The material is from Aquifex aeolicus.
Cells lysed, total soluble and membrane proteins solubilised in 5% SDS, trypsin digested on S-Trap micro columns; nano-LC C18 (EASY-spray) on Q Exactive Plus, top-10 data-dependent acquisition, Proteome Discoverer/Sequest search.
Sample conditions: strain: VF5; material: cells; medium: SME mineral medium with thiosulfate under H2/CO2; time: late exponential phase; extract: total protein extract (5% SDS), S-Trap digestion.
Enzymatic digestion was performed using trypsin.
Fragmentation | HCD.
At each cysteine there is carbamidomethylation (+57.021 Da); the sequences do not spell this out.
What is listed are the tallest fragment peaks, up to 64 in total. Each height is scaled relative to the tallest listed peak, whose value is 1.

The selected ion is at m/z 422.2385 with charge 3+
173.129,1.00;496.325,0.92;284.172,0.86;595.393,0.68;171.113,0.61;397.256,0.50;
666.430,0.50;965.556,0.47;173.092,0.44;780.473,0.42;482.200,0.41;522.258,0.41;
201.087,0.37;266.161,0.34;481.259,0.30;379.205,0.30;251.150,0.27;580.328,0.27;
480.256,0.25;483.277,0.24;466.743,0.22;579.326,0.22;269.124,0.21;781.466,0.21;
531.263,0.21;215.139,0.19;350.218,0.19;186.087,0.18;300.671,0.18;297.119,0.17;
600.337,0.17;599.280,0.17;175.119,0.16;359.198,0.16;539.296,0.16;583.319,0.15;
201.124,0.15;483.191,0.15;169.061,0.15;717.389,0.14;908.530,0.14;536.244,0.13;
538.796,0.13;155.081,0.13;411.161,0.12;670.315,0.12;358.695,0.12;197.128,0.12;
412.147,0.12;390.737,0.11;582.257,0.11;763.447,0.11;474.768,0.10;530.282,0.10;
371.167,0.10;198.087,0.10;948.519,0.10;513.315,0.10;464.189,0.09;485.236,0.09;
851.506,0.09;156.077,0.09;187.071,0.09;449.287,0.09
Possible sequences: {"VAEGGANAVVLHK": "confident, 99%"}
PTMs: none
Chemical formula: C55H93N17O17
Calculated mass: 1263.6935 Da
Share of listed intensity explained: 57%
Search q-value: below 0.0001
Source protein: 2-amino-3,7-dideoxy-D-threo-hept-6-ulosonate synthase (aroA', O67506)
Residues: 47-59
Measured neutral mass: 1263.694 Da
Order not fixed by the main ion series: H12-K13
Peak assignments:
int(EG-H2O): 169.061
b(2): 171.113
int(AE-CO): 173.092
int(AN): 186.087
int(EG): 187.071
int(AE): 201.087
int(LH): 251.150
y(2)-H2O: 266.161
y(2): 284.172
int(VLH): 350.218
y(7) 2+: 390.737
y(3): 397.256
int(VVLH): 449.287
y(10)-NH3 2+: 474.768
y(10) 2+: 483.277
b(6): 485.236
y(4): 496.325
y(11)-H2O 2+: 538.796
y(11)-H2O 2+ iso1: 539.296
b(7)-NH3: 582.257
y(12) 2+: 583.319
y(5): 595.393
b(7): 599.280
y(6): 666.430
b(8): 670.315
y(7)-NH3: 763.447
y(7): 780.473
y(8): 851.506
y(9): 908.530
y(10)-NH3: 948.519
y(10): 965.556